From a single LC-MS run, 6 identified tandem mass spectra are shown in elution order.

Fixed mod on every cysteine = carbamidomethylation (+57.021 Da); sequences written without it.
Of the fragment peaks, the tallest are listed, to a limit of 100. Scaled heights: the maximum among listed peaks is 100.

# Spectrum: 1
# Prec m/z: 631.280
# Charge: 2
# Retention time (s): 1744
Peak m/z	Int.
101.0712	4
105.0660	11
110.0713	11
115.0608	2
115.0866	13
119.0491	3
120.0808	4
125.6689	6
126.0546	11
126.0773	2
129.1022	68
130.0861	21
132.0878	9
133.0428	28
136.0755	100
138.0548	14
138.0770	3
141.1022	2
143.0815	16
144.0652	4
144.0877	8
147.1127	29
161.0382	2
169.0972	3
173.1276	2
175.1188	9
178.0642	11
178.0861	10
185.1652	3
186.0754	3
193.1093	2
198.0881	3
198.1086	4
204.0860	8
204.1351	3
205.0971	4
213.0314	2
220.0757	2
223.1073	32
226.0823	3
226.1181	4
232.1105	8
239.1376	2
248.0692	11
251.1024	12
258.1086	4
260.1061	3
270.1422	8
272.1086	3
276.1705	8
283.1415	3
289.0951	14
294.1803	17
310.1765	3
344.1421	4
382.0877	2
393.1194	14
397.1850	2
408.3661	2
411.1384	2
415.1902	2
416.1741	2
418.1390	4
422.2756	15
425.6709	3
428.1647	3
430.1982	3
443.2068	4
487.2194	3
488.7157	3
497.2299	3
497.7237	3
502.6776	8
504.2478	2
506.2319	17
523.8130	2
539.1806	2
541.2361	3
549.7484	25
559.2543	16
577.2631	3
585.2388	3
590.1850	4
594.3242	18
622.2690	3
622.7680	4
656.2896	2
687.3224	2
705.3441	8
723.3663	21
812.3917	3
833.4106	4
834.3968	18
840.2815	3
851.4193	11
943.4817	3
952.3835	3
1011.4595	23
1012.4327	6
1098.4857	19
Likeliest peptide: YSCQEGDKFK (confidence 0.99)
Ions assigned:
- 136.0755: immonium Y
- 129.1022: y1-H2O
- 223.1073: a2
- 147.1127: y1
- 133.0428: immonium C(cam)
- 549.7484: y9++
- 1011.4595: y8
- 130.0861: y1-NH3
- 723.3663: y6
- 1098.4857: y9
- 834.3968: y7-NH3
- 594.3242: y5
- 506.2319: y8++
- 294.1803: y2
- 422.2756: y3
- 289.0951: int CQ
- 393.1194: b3-H2O
- 251.1024: b2
- 248.0692: int SC
- 851.4193: y7
- 276.1705: y2-H2O
- 120.0808: immonium F
- 833.4106: y7-H2O
- 622.7680: p-NH3++
- 101.0712: immonium Q
- 258.1086: int QE
- 418.1390: int CQE
- 541.2361: y9-NH3++
- 497.2299: y8-H2O++
- 622.2690: p-H2O++
- 840.2815: b7
- 220.0757: int SC-CO

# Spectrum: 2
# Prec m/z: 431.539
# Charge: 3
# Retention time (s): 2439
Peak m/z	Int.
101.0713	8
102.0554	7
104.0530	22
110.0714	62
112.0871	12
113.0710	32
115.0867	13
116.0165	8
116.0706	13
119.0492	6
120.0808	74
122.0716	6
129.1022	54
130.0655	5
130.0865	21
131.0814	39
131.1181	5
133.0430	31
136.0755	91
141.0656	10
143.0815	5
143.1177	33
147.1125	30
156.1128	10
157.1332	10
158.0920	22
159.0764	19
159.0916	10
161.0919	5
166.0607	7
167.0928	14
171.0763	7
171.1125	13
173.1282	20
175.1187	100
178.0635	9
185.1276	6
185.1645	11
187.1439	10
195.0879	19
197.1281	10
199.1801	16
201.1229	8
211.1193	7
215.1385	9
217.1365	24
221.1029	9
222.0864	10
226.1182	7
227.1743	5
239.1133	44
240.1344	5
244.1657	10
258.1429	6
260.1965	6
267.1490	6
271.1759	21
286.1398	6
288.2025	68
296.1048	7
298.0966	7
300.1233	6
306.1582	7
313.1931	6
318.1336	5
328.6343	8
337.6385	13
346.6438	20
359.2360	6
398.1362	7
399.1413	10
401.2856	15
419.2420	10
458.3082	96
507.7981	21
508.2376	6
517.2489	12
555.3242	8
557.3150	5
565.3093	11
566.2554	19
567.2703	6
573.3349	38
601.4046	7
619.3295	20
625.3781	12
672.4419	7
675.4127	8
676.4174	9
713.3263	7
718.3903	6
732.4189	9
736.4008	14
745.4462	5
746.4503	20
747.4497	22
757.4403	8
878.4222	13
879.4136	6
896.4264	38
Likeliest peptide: GTTHCYDGLLR (confidence 0.99)
Ions assigned:
- 175.1187: y1
- 458.3082: y4
- 136.0755: immonium Y
- 288.2025: y2
- 110.0714: immonium H
- 131.0814: a2
- 896.4264: y7
- 573.3349: y5
- 133.0430: immonium C(cam)
- 158.0920: y1-NH3
- 271.1759: y2-NH3
- 159.0764: b2
- 401.2856: y3
- 736.4008: y6
- 878.4222: y7-H2O
- 112.0871: immonium R-NH3
- 517.2489: y8++
- 399.1413: int THC
- 141.0656: b2-H2O
- 555.3242: y5-H2O
- 286.1398: int DGL
- 508.2376: y8-H2O++
- 718.3903: y6-H2O

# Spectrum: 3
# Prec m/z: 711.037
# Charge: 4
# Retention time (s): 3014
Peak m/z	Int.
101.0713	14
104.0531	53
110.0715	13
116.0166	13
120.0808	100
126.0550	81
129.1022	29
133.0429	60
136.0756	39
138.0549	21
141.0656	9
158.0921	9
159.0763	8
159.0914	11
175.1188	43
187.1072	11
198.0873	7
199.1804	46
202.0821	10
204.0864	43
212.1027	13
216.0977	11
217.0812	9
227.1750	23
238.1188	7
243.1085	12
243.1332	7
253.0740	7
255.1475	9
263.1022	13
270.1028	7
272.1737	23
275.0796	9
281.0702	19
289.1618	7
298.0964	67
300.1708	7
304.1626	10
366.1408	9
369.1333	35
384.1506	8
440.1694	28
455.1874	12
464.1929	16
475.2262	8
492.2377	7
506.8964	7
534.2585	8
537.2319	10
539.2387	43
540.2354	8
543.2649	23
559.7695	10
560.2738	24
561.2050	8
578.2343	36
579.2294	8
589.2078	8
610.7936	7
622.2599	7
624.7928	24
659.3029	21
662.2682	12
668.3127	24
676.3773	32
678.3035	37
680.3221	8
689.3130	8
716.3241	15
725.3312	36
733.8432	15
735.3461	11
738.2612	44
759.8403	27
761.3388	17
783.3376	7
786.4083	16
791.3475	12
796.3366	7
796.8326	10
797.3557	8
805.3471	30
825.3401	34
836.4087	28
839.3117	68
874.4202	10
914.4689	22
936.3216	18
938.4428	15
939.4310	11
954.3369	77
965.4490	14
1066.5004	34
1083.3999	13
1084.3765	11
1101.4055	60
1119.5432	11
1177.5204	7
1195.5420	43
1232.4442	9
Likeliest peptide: CHAAVKPGTYYSNCMFDTCNCER (confidence 0.99)
Ions assigned:
- 120.0808: immonium F
- 954.3369: y7
- 839.3117: y6
- 298.0964: b2
- 1101.4055: y8
- 133.0429: a1
- 104.0531: immonium M
- 738.2612: y5
- 175.1188: y1
- 539.2387: b5
- 136.0756: immonium Y
- 725.3312: b13++
- 578.2343: y4
- 369.1333: b3
- 805.3471: b14++
- 440.1694: b4
- 624.7928: b11++
- 668.3127: b12++
- 543.2649: b10++
- 659.3029: b12-H2O++
- 936.3216: y7-H2O
- 464.1929: y3
- 716.3241: b13-H2O++
- 1083.3999: y8-H2O
- 263.1022: int FD
- 110.0715: immonium H
- 1084.3765: y8-NH3
- 304.1626: y2
- 537.2319: b14+++
- 796.8326: b14-NH3++
- 202.0821: int SN
- 141.0656: int GT-H2O
- 158.0921: y1-NH3
- 275.0796: int NC
- 1232.4442: y9
- 217.0812: int DT
- 561.2050: y4-NH3
- 159.0763: int GT
- 534.2585: b10-H2O++
- 796.3366: b14-H2O++
- 270.1028: a2

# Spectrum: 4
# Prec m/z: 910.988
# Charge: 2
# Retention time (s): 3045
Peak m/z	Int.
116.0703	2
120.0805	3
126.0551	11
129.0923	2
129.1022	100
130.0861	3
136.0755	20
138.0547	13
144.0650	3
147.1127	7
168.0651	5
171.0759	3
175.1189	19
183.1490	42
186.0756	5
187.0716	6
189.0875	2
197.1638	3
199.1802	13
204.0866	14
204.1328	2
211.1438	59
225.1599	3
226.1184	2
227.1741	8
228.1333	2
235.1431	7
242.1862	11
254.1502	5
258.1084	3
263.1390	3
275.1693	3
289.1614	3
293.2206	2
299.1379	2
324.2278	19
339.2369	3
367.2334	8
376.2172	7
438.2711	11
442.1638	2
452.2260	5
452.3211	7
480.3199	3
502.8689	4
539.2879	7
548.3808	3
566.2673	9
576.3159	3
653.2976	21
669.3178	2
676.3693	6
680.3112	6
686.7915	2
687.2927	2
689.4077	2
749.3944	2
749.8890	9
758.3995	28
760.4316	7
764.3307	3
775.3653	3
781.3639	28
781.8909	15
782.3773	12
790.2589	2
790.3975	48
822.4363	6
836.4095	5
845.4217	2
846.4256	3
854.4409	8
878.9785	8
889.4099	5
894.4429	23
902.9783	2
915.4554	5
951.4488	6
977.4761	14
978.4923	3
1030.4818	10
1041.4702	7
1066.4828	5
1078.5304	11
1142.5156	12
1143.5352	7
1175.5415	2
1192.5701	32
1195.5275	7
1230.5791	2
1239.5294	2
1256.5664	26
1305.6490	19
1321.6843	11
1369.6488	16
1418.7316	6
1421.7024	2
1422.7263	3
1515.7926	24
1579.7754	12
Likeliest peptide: LKPLLNTM(+15.99)IQSNYNR (confidence 0.99)
Ions assigned:
- 790.3975: y13++
- 1192.5701: y10-CH4SO
- 758.3995: b13-NH3++
- 781.3639: y6
- 1256.5664: y10
- 1515.7926: b13-NH3
- 894.4429: y7
- 653.2976: y5
- 136.0755: immonium Y
- 175.1189: y1
- 1305.6490: y11-CH4SO
- 324.2278: int PLL
- 1369.6488: y11
- 781.8909: y13-NH3++
- 977.4761: y8-CH4SO
- 1579.7754: y13
- 1142.5156: y9
- 1078.5304: y9-CH4SO
- 438.2711: int PLLN
- 242.1862: b2
- 566.2673: y4
- 854.4409: y14++
- 1041.4702: y8
- 452.3211: b4
- 676.3693: b12-H2O++
- 1418.7316: y12-CH4SO
- 452.2260: y3
- 339.2369: b3
- 548.3808: b5-NH3
- 764.3307: y6-NH3
- 225.1599: b2-NH3
- 289.1614: y2
- 1239.5294: y10-NH3

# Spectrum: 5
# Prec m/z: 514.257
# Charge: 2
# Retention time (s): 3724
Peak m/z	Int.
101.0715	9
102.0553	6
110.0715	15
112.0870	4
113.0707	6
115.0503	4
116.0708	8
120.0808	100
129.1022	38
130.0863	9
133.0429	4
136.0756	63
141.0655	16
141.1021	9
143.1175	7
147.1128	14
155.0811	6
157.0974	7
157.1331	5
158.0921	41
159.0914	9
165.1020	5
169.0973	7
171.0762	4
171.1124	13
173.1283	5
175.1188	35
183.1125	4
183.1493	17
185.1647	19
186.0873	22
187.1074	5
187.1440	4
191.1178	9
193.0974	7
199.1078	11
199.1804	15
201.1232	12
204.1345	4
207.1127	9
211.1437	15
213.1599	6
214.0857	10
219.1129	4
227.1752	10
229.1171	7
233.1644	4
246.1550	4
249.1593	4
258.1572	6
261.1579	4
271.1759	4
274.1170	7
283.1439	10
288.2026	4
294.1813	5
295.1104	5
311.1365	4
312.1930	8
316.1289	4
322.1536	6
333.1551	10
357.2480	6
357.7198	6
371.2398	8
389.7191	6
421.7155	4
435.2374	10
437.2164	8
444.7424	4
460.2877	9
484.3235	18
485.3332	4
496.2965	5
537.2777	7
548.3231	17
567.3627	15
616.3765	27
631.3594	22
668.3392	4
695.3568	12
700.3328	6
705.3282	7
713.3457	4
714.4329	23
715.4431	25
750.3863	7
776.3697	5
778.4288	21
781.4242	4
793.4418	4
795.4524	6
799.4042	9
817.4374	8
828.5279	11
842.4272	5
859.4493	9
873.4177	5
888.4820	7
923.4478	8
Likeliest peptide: NAFM(+15.99)LLM(+15.99)R (confidence 0.99)
Ions assigned:
- 120.0808: immonium F
- 158.0921: a2
- 175.1188: y1
- 631.3594: y5-CH4SO
- 186.0873: b2
- 778.4288: y6-CH4SO
- 484.3235: y4-CH4SO
- 548.3231: y4
- 695.3568: y5
- 333.1551: b3
- 435.2374: y3
- 371.2398: y3-CH4SO
- 322.1536: y2
- 258.1572: y2-CH4SO
- 389.7191: y6-CH4SO++
- 842.4272: y6
- 316.1289: b3-NH3
- 112.0870: immonium R-NH3
- 421.7155: y6++

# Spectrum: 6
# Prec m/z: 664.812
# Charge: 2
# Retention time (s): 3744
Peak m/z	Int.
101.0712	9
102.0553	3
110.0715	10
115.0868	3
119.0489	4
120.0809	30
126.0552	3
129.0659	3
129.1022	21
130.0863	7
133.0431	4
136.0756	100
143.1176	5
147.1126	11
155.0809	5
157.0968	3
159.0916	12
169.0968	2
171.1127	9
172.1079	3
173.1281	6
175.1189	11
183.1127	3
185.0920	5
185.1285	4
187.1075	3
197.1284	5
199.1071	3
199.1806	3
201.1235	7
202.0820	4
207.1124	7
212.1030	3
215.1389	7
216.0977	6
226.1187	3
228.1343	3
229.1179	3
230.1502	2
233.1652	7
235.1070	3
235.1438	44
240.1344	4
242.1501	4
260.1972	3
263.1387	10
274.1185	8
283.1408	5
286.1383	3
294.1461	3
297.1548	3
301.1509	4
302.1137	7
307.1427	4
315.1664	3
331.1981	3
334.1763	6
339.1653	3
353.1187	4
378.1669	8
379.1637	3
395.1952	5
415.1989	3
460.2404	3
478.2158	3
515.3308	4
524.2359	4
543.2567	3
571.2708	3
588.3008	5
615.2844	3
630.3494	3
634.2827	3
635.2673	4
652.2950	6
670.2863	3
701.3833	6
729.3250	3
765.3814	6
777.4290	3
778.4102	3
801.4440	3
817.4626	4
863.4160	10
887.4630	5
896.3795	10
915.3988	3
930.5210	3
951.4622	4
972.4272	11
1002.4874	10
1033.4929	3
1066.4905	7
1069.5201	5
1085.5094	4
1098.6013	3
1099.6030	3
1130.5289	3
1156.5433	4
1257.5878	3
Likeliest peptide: YVDWIQETM(+15.99)K (confidence 0.99)
Ions assigned:
- 136.0756: immonium Y
- 235.1438: a2
- 129.1022: y1-H2O
- 159.0916: immonium W
- 147.1126: y1
- 1002.4874: y8-CH4SO
- 263.1387: b2
- 101.0712: immonium Q
- 378.1669: b3
- 1066.4905: y8
- 130.0863: y1-NH3
- 765.3814: y6
- 652.2950: y5
- 701.3833: y6-CH4SO
- 887.4630: y7-CH4SO
- 395.1952: y3
- 588.3008: y5-CH4SO
- 635.2673: y5-NH3
- 524.2359: y4
- 951.4622: y7
- 102.0553: immonium E
- 294.1461: y2
- 331.1981: y3-CH4SO
- 634.2827: y5-H2O
- 460.2404: y4-CH4SO
- 543.2567: int DWIQ
- 415.1989: int DWI
- 230.1502: y2-CH4SO

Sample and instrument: Organisms in this study: Mycobacterium tuberculosis and Homo sapiens. Conditions of this sample: extract: FASP tryptic digest. The protease used was trypsin. Fragmentation: HCD; instrument: Q Exactive.